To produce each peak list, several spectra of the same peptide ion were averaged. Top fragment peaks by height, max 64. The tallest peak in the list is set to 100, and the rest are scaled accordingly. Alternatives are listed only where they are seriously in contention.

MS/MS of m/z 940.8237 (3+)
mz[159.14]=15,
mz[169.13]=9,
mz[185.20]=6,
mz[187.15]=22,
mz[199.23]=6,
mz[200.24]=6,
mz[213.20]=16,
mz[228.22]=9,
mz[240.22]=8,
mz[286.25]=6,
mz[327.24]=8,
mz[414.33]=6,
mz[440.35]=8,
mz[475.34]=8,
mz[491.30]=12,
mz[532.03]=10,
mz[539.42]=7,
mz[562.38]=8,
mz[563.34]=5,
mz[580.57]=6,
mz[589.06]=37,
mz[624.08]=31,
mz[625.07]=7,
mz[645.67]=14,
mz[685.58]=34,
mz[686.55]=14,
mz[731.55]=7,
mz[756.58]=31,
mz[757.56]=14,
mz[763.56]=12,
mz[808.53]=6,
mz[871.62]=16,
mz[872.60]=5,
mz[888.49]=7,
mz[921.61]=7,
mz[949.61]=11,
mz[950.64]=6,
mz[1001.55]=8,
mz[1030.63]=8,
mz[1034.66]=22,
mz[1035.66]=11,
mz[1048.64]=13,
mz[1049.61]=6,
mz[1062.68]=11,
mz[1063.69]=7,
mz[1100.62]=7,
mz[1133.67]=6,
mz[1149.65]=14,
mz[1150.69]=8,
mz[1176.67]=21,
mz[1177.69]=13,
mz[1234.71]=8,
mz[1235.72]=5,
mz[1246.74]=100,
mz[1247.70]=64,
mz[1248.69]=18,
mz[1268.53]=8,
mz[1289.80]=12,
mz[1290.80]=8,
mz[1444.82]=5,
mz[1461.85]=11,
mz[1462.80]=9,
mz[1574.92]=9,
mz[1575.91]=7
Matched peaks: {"y(11)": 1246.74, "y(11) iso1": 1247.70, "y(6)": 685.58, "y(7)": 756.58, "y(11)^2": 624.08, "y(9)": 1034.66, "b(2)": 187.15, "y(8)": 871.62, "Imm-W": 159.14, "y(6) iso1": 686.55, "y(7) iso1": 757.56, "y(10)": 1149.65, "b(11)": 1048.64, "b(14)": 1461.85, "y(9) iso1": 1035.66, "y(2)-H2O": 228.22, "b(15)": 1574.92, "b(2)-H2O": 169.13, "b(14) iso1": 1462.80, "b(11)-H2O": 1030.63, "y(23)^2": 1268.53, "y(10) iso1": 1150.69, "b(12)": 1234.71, "b(15) iso1": 1575.91, "b(14)^2": 731.55, "y(20)^2": 1133.67, "b(3)": 286.25, "b(11) iso1": 1049.61, "y(8) iso1": 872.60, "b(12) iso1": 1235.72, "b(14)-NH3": 1444.82}
Best match: EGVPTAVSHGLWLNIPDYDAPTQLVK [90%]
Elemental formula: C129H198N32O39 | Cleavages seen: 12 of 25

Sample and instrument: The biological source of the sample is Zea mays. Fragmentation | HCD. Fragments were measured at unit resolution, so match them within 0.5 m/z.